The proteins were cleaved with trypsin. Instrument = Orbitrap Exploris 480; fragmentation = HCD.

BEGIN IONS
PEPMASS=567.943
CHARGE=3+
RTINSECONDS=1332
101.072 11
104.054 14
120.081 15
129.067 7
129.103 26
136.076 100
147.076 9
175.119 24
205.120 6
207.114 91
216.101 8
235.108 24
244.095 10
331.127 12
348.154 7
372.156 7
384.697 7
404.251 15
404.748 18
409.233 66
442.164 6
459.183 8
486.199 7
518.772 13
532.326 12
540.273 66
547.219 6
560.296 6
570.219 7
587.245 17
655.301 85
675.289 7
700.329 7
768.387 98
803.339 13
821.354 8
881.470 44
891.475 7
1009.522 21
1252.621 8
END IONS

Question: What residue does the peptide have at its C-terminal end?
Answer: R (arginine).

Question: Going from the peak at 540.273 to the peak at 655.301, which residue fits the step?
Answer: Between the peaks lies a gap of 115.028, matching aspartate (D), for which the residue mass is 115.027.

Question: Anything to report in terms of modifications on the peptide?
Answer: No, none.

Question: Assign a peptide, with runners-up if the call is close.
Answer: AYTNDQQILDMPHR [99%]

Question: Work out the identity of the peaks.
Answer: 175.12 y1, 409.23 y3, 205.12 y3^2+, 540.27 y4, 655.30 y5, 768.39 y6, 384.70 y6^2+, 881.47 y7, 1009.52 y8, 1252.62 y10, 235.11 b2, 821.35 b7, 560.30 y9-H2O^2+, 547.22 b5-H2O, 803.34 b7-H2O, 207.11 a2, 216.10 int. TN, 244.10 int. DQ, 331.13 int. TND, 372.16 int. DQQ, 459.18 int. TNDQ, 486.20 int. NDQQ, 101.07 Imm-Q, 104.05 Imm-M, 136.08 Imm-Y

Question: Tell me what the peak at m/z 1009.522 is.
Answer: Peak at m/z 1009.522, assigned y8: the last 8 residues (QILDMPHR), charge 1+.